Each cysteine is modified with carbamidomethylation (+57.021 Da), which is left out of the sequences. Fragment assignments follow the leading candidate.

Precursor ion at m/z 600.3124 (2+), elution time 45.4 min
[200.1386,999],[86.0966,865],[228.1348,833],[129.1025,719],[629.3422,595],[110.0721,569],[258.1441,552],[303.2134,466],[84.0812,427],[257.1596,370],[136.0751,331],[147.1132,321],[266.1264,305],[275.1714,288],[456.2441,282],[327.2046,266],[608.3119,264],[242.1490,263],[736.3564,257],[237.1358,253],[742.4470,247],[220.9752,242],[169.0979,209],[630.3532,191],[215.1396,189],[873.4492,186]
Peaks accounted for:
84.0812  K-NH3 immonium
86.0966  L/I immonium
110.0721  H immonium
129.1025  y1-H2O
147.1132  y1
200.1386  a2
228.1348  b2
237.1358  VH internal
257.1596  y2-H2O
258.1441  y2-NH3
266.1264  HQ internal
275.1714  y2
327.2046  b3
608.3119  y5
736.3564  y6
Ranked matches: {"NLVHQAFDQK": 0.99}
Chemical formula: C53H82N16O16
Share of listed intensity explained: 69%
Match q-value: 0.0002
Source protein: histidine kinase (pnpS, A0A0H2US41)
Neutral mass: 1198.610 Da
Residues whose order the peaks leave open: N1-L2, A6-D8

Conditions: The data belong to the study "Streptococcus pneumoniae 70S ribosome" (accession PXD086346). Sample organism: Streptococcus pneumoniae TIGR4. The study checks for ribosomal protein bL27 and its N-terminal processing in purified 70S ribosomes of Streptococcus pneumoniae. Ribosomes from wild-type TIGR4 are compared with those from a TIGR4 mutant lacking the Prp protease, one run each. Experimental condition: strain: TIGR4; material: purified 70S ribosome; extract: in-gel trypsin digest, three gel slices. Cleavage enzyme: trypsin. The instrument in this experiment was Q Exactive HF.